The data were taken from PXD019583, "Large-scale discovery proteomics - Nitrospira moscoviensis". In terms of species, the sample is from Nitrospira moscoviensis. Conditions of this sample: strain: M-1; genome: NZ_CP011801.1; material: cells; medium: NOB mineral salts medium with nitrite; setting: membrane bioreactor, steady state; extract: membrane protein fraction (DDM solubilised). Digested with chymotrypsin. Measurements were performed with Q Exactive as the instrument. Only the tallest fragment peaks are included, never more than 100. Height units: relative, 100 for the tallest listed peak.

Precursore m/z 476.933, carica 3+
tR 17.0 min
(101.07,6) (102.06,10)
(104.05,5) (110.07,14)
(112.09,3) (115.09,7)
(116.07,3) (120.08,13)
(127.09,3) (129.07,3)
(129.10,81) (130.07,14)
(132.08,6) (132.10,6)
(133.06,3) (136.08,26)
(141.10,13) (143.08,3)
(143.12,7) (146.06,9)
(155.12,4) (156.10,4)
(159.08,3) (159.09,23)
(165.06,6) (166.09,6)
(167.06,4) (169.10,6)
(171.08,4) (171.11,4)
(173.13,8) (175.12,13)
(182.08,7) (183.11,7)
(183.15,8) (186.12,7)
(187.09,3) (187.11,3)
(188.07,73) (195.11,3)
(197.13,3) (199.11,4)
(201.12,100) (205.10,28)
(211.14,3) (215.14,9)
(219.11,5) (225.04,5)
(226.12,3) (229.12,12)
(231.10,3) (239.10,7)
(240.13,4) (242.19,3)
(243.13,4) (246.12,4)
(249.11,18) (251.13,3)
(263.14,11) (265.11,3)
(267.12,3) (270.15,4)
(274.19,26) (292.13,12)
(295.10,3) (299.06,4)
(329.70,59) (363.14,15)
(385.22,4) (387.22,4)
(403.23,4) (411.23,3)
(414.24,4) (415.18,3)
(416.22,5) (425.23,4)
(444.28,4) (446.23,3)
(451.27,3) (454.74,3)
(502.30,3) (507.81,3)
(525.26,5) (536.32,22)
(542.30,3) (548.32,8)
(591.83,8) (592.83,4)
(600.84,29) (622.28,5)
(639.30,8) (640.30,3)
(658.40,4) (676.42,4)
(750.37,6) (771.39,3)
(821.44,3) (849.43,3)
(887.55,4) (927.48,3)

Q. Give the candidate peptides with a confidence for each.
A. DIEGLKDVREVR
Assignment confidence: 0.99

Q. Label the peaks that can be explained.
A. imm. E (102.06); imm. R-NH3 (112.09); y1+ (175.12); a2+ (201.12); b2+ (229.12); y2+ (274.19); y5++ (329.70); y3-H2O+ (385.22); y6++ (387.22); y3+ (403.23); GLKD internal (414.24); b4+ (415.18); y7++ (451.27); y8++ (507.81); y9++ (536.32); y4-NH3+ (542.30); y10-H2O++ (591.83); y10++ (600.84); y5+ (658.40); b7+ (771.39)